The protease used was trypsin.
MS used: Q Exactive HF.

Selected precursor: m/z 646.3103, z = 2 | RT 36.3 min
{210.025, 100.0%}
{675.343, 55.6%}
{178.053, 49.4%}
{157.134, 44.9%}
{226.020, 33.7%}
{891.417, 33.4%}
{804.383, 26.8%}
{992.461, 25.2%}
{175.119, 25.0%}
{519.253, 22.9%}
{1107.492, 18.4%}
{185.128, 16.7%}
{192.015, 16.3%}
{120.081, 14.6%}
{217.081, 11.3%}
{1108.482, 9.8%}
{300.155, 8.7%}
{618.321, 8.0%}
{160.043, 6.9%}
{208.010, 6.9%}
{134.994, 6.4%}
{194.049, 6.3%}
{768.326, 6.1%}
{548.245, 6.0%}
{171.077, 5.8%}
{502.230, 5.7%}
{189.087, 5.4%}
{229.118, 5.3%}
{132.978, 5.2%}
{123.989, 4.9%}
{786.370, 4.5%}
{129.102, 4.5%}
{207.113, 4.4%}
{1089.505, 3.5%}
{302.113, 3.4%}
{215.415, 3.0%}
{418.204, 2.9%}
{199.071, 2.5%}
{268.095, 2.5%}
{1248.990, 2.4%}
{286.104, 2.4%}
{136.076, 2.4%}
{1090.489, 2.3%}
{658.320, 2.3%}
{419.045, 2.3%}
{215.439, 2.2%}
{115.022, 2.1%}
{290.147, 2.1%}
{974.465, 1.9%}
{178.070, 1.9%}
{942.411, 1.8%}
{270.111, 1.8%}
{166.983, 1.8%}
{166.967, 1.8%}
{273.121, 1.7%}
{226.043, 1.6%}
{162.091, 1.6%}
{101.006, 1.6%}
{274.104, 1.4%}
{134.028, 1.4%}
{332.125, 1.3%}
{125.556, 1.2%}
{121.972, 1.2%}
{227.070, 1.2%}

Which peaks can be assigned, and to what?
175.119  y1
290.147  y2
418.204  y3
519.253  y4
618.321  y5
675.343  y6
804.383  y7
891.417  y8
992.461  y9
1107.492  y10
185.128  b2
300.155  b3
273.121  y2-17
502.230  y4-17
658.320  y6-17
786.370  y7-18
974.465  y9-18
157.134  a2
171.077  internal-TS-18
189.087  internal-TS
199.071  internal-DT-18
217.081  internal-DT
229.118  internal-LD
274.104  internal-SEG

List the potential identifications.
ALDTSEGVTQDR
Match confidence: high, 99%
Also possible: none close

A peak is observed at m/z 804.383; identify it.
The signal at m/z 804.383 corresponds to y7, namely the last 7 residues (EGVTQDR), charge 1+.